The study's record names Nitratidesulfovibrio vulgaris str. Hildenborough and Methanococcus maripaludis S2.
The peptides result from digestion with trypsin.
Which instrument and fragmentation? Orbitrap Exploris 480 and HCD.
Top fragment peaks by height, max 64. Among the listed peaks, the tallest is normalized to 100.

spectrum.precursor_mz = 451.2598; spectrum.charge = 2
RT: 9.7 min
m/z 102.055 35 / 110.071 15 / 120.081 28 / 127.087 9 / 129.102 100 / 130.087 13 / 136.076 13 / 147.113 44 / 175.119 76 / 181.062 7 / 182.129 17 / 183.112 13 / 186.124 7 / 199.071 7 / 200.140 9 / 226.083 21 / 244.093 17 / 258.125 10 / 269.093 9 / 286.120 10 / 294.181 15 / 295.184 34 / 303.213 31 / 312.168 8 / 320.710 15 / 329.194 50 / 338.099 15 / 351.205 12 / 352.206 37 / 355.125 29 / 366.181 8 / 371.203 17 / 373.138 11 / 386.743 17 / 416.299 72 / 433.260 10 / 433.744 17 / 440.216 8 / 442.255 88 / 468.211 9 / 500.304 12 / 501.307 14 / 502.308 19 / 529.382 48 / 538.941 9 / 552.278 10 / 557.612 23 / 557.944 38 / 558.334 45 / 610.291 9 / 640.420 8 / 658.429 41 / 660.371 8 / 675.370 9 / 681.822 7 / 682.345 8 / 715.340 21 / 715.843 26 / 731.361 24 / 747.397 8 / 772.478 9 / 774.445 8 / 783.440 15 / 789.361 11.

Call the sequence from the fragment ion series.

Converting the precursor at m/z 451.2598 (2+) to neutral mass gives 900.505 Da.

In the y series, reading runs from the C-terminus and begins at water plus a proton (19.018):
y1 175.119: +156.101 = R
y2 303.213: +128.094 = K
y3 416.299: +113.086 = L/I
y4 529.382: +113.083 = L/I
y5 658.429: +129.047 = E
y6 772.478: +114.049 = N
Final y -> MH+: 129.03 = E

b-ion series, N-terminus onward, starting at 1.007 (a proton):
b2 244.093: +243.086 = possibly D + Q, or E + N, or G + W
b3 373.138: +129.045 = E

The match is the peptide ENEILKR. Its calculated mass is 900.503 Da. Caveat: nothing in these steps tells L from I.

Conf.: confident
Annotated peaks:
* 442.255 = p-H2O^2
* 175.119 = y1
* 416.299 = y3
* 529.382 = y4
* 658.429 = y5
* 102.055 = a1
* 303.213 = y2
* 355.125 = b3-H2O
* 226.083 = b2-H2O
* 386.743 = y6^2
* 244.093 = b2
* 320.710 = y5-H2O^2
* 373.138 = b3
* 772.478 = y6
* 468.211 = b4-H2O
* 640.420 = y5-H2O